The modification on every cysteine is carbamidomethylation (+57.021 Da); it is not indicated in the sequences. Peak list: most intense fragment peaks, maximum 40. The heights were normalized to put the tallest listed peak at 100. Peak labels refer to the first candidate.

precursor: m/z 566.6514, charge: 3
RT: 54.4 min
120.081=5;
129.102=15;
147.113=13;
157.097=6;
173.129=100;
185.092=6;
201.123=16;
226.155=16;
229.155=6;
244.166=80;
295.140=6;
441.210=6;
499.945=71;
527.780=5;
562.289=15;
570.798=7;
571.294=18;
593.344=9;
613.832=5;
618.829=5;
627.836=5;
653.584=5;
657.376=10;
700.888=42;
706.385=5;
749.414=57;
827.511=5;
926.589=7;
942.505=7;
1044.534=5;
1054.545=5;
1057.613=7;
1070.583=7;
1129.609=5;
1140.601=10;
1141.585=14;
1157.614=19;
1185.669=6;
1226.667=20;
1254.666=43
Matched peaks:
173.129 → a2
244.166 → y2
499.945 → y13 3+
749.414 → y13 2+
1254.666 → b11
700.888 → y12 2+
1226.667 → a11
571.294 → b10 2+
201.123 → b2
226.155 → y2-H2O
129.102 → y1-H2O
562.289 → b10-H2O 2+
1141.585 → b10
147.113 → y1
657.376 → y11 2+
593.344 → y10 2+
1057.613 → y9
185.092 → int. PS
1185.669 → y10
441.210 → int. PSQQ
157.097 → int. PS-CO
618.829 → b11-H2O 2+
827.511 → y7
627.836 → b11 2+
ID: SLPSQQMVNRLSIPK
Match confidence: 0.99
Mods: none
Theoretical neutral mass: 1696.9294 Da
Error: +1.7 ppm
Matched intensity: 84%
Source protein: Activity-dependent neuroprotector homeobox protein (ADNP, Q9H2P0)
Species: Homo sapiens
Observed mass: 1696.932 Da
Residues the ladder does not order: S1-L2, M7-V8, N9-R10, S12-I13

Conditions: organism=Homo sapiens. The sample: strain: U2OS; treatment: untreated; time: 0 h; extract: His10-SUMO-2 conjugate purification (denaturing). enzyme=trypsin. Fragmentation type: HCD.